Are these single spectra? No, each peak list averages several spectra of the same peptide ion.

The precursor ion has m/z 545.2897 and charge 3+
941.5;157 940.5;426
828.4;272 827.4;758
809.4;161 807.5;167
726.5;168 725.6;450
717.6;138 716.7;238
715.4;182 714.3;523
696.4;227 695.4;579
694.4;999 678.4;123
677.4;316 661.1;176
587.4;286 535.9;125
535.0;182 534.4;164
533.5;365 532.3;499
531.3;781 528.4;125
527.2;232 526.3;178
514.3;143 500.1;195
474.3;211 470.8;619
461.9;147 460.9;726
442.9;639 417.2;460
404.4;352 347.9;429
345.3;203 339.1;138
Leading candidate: ALETEGLLLYNGNAR, 99%
Molecular formula: C71H116N20O24; Matched intensity: 60%; From protein: Agrin (Agrn, P25304); Protein positions: 1293-1307
Fragment assignments: 417.2 y4+, 531.3 y5+, 694.4 y6+, 807.5 y7+, 404.4 y7++, 460.9 y8++, 661.1 y12++, 725.6 y13++, 714.3 b7+, 827.4 b8+, 940.5 b9+, 470.8 b9++, 526.3 b5-H2O+, 809.4 b8-H2O+, 695.4 y6+ M+1, 715.4 b7+ M+1, 828.4 b8+ M+1, 941.5 b9+ M+1

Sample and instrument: Source organism: Rattus norvegicus. Fragmentation by CID. Low-resolution MS/MS; allow 0.5 m/z on fragment masses.